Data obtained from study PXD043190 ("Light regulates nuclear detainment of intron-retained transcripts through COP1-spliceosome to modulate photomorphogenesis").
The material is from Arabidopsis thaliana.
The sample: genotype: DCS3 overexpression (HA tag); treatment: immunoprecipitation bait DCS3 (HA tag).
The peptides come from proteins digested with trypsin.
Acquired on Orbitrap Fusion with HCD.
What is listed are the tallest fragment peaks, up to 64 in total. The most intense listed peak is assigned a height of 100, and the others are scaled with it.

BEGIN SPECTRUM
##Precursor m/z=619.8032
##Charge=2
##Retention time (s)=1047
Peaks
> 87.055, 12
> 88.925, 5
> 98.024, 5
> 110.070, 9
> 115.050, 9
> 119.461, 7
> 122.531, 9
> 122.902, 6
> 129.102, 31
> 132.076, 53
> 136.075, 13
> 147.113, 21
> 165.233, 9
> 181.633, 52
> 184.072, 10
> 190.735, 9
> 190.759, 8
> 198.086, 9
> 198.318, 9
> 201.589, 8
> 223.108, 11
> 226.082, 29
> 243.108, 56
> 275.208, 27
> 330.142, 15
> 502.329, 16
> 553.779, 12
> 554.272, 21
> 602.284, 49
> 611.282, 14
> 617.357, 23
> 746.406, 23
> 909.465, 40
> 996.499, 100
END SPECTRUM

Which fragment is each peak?
y(1) = 147.113 | y(2) = 275.208 | y(4) = 502.329 | y(5) = 617.357 | y(6) = 746.406 | y(7) = 909.465 | y(8) = 996.499 | b(2) = 243.108 | b(3) = 330.142 | y(1)-H2O = 129.102 | y(9)-H2O(2+) = 553.779 | y(9)-NH3(2+) = 554.272 | b(2)-NH3 = 226.082 | a(1) = 87.055 | Y immonium = 136.075

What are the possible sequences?
NQSYEDNIKK, probability 99%